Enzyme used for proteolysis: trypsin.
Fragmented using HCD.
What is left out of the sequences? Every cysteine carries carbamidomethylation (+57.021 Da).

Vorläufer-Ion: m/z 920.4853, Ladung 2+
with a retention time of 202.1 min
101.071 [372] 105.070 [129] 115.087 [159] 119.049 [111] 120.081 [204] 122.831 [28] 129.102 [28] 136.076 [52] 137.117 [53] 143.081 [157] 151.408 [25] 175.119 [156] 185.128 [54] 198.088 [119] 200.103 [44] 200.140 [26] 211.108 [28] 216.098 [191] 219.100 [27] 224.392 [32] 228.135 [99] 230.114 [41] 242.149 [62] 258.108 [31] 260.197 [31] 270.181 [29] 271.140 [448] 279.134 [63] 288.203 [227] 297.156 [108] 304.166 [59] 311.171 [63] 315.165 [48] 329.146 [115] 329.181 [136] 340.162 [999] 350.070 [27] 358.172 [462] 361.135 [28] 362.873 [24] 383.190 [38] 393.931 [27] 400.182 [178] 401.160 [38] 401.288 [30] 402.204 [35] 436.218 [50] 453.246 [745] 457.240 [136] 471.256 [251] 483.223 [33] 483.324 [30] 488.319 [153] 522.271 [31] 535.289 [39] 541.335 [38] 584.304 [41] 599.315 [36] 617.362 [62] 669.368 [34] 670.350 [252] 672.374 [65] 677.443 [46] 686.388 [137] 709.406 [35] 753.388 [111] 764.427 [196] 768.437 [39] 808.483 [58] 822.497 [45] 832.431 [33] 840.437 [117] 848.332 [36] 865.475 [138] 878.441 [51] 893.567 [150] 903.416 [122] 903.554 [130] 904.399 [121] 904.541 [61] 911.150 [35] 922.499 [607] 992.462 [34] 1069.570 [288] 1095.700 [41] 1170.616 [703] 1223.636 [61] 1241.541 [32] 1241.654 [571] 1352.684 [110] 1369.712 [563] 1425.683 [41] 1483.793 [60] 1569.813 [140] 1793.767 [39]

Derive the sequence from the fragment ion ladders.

The precursor m/z of 920.4853 at charge 2+ translates to a neutral mass of 1838.956 Da.

y ions read from the C-terminal end; the starting point is water plus a proton (19.018):
y1 175.119: +156.101 = R
y2 288.203: +113.084 = L/I
y3 401.288: +113.085 = L/I
y4 488.319: +87.031 = S
y5 617.362: +129.043 = E
y6 764.427: +147.065 = F
y7 865.475: +101.048 = T
y8 922.499: +57.024 = G
y9 1069.570: +147.071 = F
y10 1170.616: +101.046 = T
y11 1241.654: +71.038 = A
y12 1369.712: +128.058 = Q
y14 1569.813: +200.101 = tentatively L/I + S, or T + V, order unknown
Last y ion to whole peptide (MH+): 270.15 = tentatively N + R, order unknown

Start at 1.007 (a proton) and follow the b series from the N-terminus:
b 143.081: +142.074 = possibly A + A
b 271.140: +128.059 = Q
b 358.172: +87.032 = S
b 471.256: +113.084 = L/I
b 599.315: +128.059 = Q
b 670.350: +71.035 = A

Partial sequence: [gap 142.074]QSLQATFGTFESLLR. Leu and Ile weigh the same, so both are written L.

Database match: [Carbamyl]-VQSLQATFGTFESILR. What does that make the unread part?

- [Carbamyl]-V: calculated 142.074, observed 142.074
Peptide mass: 1838.953 Da (calculated).

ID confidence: 99%
Peak annotations:
340.162 → b3-H2O
453.246 → b4-H2O
1170.616 → y10
922.499 → y8
1241.654 → y11
1369.712 → y12
358.172 → b3
271.140 → b2
101.071 → imm(Q)
1069.570 → y9
670.350 → b6
471.256 → b4
288.203 → y2
120.081 → imm(F)
764.427 → y6
216.098 → int QS
115.087 → a1
143.081 → b1
175.119 → y1
488.319 → y4
1569.813 → y14
865.475 → y7
457.240 → int QSLQ
329.181 → int QSL
198.088 → int QS-H2O
840.437 → y15-H2O++
753.388 → b7-H2O
1352.684 → y12-NH3
311.171 → int QSL-H2O
617.362 → y5
242.149 → int LQ
1223.636 → y11-H2O
200.103 → int QA
535.289 → y9++
599.315 → b5
401.288 → y3